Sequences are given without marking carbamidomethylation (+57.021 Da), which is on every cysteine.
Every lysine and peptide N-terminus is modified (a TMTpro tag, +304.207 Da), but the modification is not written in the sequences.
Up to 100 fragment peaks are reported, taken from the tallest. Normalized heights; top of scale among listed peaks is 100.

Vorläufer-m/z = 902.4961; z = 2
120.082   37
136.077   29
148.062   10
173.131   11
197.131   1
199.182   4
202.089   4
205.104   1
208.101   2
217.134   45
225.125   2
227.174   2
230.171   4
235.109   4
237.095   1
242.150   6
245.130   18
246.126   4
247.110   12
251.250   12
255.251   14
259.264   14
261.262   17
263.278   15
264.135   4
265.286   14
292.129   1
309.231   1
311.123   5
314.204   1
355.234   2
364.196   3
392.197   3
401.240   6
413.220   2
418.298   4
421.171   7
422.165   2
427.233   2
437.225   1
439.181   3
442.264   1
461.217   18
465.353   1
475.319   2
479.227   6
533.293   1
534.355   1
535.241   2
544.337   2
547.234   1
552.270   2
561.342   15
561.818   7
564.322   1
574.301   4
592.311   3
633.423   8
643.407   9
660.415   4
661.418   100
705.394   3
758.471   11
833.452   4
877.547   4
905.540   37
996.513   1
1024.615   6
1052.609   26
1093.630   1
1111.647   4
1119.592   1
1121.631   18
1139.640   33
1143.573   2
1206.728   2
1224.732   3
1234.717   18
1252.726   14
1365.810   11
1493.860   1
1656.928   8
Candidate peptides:
#1 LGSVPFFSLLQYE | 99%
Formula: C81[13C]7H131N15[15N]2O23; Mass error: -0.2 ppm; Matched intensity: 72%; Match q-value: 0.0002
Annotated peaks:
- Imm-F, 120.082
- Imm-Y, 136.077
- y1, 148.062
- int. LL-CO, 199.182
- int. PF-CO, 217.134
- int. LL, 227.174
- int. FS, 235.109
- int. LQ, 242.150
- int. PF, 245.130
- int. QY-CO, 264.135
- int. QY, 292.129
- y2, 311.123
- int. SLL, 314.204
- int. LLQ, 355.234
- int. PFF, 392.197
- b1, 418.298
- y3-H2O, 421.171
- y3, 439.181
- int. SLLQ, 442.264
- b2, 475.319
- int. PFFS, 479.227
- a3, 534.355
- y4-NH3, 535.241
- b3-H2O, 544.337
- y4, 552.270
- int. PFFSL, 592.311
- a4, 633.423
- b4-H2O, 643.407
- b4, 661.418
- int. PFFSLL, 705.394
- b5, 758.471
- a6, 877.547
- b6, 905.540
- a7, 1024.615
- b7, 1052.609
- a8, 1111.647
- b8-H2O, 1121.631
- b8, 1139.640
- y9, 1143.573
- a9, 1224.732
- b9-H2O, 1234.717
- b9, 1252.726
- b10, 1365.810
- b11, 1493.860
- b12, 1656.928

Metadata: Biological source: Cricetulus griseus. Experimental condition: run type: fraction series; strain: CHO-K1 GS; material: cells; extract: tryptic peptides, high pH reversed-phase fraction; fraction: fraction 4. Digestion: trypsin. Which instrument? timsTOF Pro.